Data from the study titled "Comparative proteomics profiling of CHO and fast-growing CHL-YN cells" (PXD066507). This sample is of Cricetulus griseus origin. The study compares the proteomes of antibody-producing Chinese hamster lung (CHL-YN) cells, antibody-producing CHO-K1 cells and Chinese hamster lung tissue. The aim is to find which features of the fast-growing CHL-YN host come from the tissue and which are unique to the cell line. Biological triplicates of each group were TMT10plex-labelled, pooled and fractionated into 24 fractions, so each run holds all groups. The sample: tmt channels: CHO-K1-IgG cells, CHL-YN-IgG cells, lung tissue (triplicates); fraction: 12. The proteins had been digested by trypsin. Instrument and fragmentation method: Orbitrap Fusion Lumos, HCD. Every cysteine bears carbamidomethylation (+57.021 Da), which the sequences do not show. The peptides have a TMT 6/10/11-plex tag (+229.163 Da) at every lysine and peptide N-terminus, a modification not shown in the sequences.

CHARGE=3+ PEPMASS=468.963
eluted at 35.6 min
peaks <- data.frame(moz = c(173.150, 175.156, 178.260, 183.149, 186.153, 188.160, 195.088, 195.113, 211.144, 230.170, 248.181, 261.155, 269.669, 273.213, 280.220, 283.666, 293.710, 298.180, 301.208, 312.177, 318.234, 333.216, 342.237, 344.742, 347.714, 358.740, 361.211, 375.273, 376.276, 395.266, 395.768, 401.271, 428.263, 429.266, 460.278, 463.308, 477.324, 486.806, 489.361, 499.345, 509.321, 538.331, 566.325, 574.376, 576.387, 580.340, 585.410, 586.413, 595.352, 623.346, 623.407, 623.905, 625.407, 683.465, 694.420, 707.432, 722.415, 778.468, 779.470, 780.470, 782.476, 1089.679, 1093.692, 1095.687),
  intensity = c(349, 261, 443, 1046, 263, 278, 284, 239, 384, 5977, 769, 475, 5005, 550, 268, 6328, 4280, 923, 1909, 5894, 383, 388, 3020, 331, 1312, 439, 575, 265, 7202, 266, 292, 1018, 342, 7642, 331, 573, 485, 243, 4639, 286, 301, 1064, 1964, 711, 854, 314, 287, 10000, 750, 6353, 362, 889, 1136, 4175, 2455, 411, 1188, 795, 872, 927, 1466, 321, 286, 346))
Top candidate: AQHGVPPLK (prob. 99%)
Mods: only the fixed ones | Calculated monoisotopic mass: 1403.8655 Da | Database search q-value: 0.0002 | Observed mass: 1403.867 Da
What each peak is: 183.149 PL-CO internal, 195.088 HG internal, 195.113 PP internal, 211.144 PL internal, 230.170 tag ion, 273.213 a1, 283.666 b3^2, 293.710 y3^2, 301.208 b1, 312.177 b4^2, 342.237 y4^2, 376.276 y1, 401.271 a2, 429.266 b2, 489.361 y2, 538.331 a3, 566.325 b3, 586.413 y3, 595.352 a4, 623.346 b4, 683.465 y4, 694.420 a5, 722.415 b5